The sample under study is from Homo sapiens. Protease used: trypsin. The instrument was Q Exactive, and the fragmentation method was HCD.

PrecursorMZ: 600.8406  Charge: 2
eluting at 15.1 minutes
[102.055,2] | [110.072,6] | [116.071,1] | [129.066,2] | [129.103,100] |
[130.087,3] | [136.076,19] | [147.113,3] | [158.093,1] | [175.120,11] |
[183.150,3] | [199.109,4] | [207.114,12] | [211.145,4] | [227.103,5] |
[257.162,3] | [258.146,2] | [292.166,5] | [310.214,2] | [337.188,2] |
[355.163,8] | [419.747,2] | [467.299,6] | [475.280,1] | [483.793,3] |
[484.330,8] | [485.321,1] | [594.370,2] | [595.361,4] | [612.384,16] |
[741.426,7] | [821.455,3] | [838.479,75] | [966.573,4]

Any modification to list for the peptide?
Modifications to report: none.

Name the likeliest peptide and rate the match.
* AYKPEQPLVR, 99%

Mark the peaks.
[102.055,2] [imm(E)] | [110.072,6] [unknown] | [116.071,1] [unknown] | [129.066,2] [unknown] | [129.103,100] [unknown] |
[130.087,3] [unknown] | [136.076,19] [imm(Y)] | [147.113,3] [unknown] | [158.093,1] [y1-NH3] | [175.120,11] [y1] |
[183.150,3] [internal PL-CO] | [199.109,4] [internal PE-CO] | [207.114,12] [a2] | [211.145,4] [internal PL] | [227.103,5] [internal PE] |
[257.162,3] [y2-NH3] | [258.146,2] [unknown] | [292.166,5] [internal YK] | [310.214,2] [internal PLV] | [337.188,2] [unknown] |
[355.163,8] [internal PEQ] | [419.747,2] [y7 2+] | [467.299,6] [y4-NH3] | [475.280,1] [y8-NH3 2+] | [483.793,3] [y8 2+] |
[484.330,8] [y4] | [485.321,1] [unknown] | [594.370,2] [unknown] | [595.361,4] [y5-NH3] | [612.384,16] [y5] |
[741.426,7] [y6] | [821.455,3] [y7-NH3] | [838.479,75] [y7] | [966.573,4] [y8]